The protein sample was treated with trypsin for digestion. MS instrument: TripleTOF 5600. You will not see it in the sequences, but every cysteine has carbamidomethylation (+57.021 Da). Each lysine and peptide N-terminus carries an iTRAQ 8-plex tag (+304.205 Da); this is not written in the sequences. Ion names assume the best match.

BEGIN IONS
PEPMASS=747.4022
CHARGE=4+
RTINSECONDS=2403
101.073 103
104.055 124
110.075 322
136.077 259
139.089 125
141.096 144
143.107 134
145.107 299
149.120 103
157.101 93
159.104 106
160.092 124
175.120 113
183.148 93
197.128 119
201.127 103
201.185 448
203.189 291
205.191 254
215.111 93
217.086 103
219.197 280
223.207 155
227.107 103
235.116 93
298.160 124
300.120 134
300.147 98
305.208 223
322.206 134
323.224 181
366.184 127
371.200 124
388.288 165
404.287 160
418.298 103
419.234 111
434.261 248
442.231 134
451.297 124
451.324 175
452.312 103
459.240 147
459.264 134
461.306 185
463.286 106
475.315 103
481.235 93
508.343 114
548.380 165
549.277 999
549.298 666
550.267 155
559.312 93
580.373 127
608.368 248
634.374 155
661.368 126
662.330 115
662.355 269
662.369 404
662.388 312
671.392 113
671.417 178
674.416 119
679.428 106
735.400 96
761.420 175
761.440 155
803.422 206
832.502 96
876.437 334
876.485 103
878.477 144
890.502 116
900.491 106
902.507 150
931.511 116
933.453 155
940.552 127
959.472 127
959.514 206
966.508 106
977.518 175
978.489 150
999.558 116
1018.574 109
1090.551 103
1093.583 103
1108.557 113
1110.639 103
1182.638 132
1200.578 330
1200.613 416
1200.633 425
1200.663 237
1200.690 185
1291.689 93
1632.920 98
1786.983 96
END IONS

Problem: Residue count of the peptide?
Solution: The peptide is 20 residues long.

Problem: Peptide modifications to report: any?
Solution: No reportable modification.

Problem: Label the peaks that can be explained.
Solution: imm. M 104.055, y1 175.120, PSD internal 300.120, b1 434.261, y3 459.240, b2 549.277, a3 634.374, b3 662.369, y5 671.392, b4 761.440, y12++ 890.502, y13-NH3++ 931.511, b6-H2O 959.514, b6 977.518, b7-H2O 1090.551, b7 1108.557, y10 1200.613, y11 1632.920, b10 1786.983

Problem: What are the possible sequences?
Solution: EDIVDTMVFKPSDVMLVHFR (near certain)

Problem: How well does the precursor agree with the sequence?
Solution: That is an error of -4.0 ppm, since the calculated m/z is 747.4052.

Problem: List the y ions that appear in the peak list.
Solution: y1, y3, y5, y10, y11 and y12.

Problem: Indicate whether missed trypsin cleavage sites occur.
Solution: No missed sites.